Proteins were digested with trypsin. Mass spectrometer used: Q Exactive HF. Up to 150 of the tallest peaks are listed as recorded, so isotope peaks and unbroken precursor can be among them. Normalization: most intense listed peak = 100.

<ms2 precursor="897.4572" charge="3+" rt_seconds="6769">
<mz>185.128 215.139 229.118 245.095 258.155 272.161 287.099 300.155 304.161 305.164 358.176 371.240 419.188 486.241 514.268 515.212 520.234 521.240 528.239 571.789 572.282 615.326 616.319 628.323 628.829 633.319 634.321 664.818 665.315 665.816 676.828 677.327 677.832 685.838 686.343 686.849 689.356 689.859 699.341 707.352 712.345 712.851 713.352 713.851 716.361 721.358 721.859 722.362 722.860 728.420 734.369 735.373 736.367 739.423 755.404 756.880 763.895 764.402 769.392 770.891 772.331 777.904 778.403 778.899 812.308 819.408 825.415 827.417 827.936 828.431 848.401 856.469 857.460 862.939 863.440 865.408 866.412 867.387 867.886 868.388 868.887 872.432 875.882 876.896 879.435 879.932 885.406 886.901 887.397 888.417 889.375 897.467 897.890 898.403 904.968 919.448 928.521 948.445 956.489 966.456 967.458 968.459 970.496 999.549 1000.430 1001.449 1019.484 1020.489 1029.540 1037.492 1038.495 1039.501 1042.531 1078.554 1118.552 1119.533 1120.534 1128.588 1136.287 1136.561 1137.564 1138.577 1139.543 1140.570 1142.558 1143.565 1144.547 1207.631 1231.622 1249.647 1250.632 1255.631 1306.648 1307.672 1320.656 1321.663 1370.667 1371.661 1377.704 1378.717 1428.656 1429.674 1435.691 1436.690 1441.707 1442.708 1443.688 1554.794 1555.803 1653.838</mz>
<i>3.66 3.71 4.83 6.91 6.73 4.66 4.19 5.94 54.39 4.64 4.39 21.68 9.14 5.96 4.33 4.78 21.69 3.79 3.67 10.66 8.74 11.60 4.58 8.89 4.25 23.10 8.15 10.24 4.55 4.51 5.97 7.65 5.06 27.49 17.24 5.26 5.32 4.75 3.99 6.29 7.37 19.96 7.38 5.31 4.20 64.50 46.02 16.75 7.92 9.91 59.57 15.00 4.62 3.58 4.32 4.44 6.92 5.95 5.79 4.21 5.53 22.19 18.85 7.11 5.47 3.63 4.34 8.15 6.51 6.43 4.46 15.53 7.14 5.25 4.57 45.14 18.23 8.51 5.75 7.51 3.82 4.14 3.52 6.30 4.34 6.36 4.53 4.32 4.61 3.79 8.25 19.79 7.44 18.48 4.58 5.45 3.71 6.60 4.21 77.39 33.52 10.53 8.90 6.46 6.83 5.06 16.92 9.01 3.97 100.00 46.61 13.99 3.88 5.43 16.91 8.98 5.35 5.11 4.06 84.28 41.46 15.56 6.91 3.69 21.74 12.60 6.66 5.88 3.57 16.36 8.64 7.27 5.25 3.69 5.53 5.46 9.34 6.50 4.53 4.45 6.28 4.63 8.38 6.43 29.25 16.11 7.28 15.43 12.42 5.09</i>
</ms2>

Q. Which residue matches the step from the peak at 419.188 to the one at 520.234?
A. The two peaks differ by 101.046; this matches threonine (T), residue mass 101.048.

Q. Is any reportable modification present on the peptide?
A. Affirmative: oxidation on M5.

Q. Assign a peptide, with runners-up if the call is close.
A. TRIPM(ox)LQNGDIDAIVATMTITDER
Assignment confidence: 99%
Alternatives: none found

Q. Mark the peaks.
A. 1037.492 (y9); 1136.561 (y10); 966.456 (y8); 721.358 (b13++); 734.369 (y6); 304.161 (y2); 1038.495 (y9 iso1); 721.859 (b13++ iso1); 865.408 (y7); 1137.564 (y10 iso1); 967.458 (y8 iso1); 1441.707 (b13); 685.838 (b12++); 633.319 (y5); 777.904 (b14++); 1142.558 (b10); 520.234 (y4); 371.240 (b3); 712.851 (b13-NH3++); 778.403 (b14++ iso1); 866.412 (y7 iso1); 686.343 (b12++ iso1); 1019.484 (y9-H2O); 1118.552 (y10-H2O); 722.362 (b13++ iso2); 1249.647 (y11); 1442.708 (b13 iso1); 1138.577 (y10 iso2); 856.469 (b7); 1554.794 (b14); 735.373 (y6 iso1); 1039.501 (y9 iso2); 1143.565 (b10 iso1); 1555.803 (b14 iso1); 615.326 (b5); 571.789 (b10++); 968.459 (y8 iso2); 728.420 (b6); 1370.667 (b12); 419.188 (y3); 1020.489 (y9-H2O iso1); 1119.533 (y10-NH3); 628.323 (b11++); 1435.691 (y13); 634.321 (y5 iso1); 722.860 (b13++ iso3); 677.327 (b12-NH3++); 713.352 (b13-NH3++ iso1); 712.345 (b13-H2O++); 1255.631 (b11); 778.899 (b14++ iso2); 245.095 (internal-PM(ox)); 258.155 (b2); 948.445 (y8-H2O); 1371.661 (b12 iso1); 1436.690 (y13 iso1); 676.828 (b12-H2O++); 486.241 (internal-PM(ox)LQ); 300.155 (internal-IDA); 769.392 (b14-NH3++); 1120.534 (y10-NH3 iso1); 713.851 (b13-NH3++ iso2); 686.849 (b12++ iso2); 677.832 (b12-NH3++ iso1); 229.118 (internal-DI); 272.161 (internal-VAT); 305.164 (y2 iso1); 616.319 (y11-H2O++); 904.968 (b17-NH3++); 1377.704 (b13-CH4SO); 1378.717 (b13-CH4SO iso1); 358.176 (internal-IPM(ox)); 514.268 (b9++); 628.829 (b11++ iso1); 716.361 (y6-H2O); 287.099 (internal-NGD); 521.240 (y4 iso1); 215.139 (internal-TI); 185.128 (internal-AI); 1231.622 (y11-H2O)

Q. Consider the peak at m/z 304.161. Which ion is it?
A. The signal at m/z 304.161 is annotated y2: the last 2 residues (ER), charge 1+.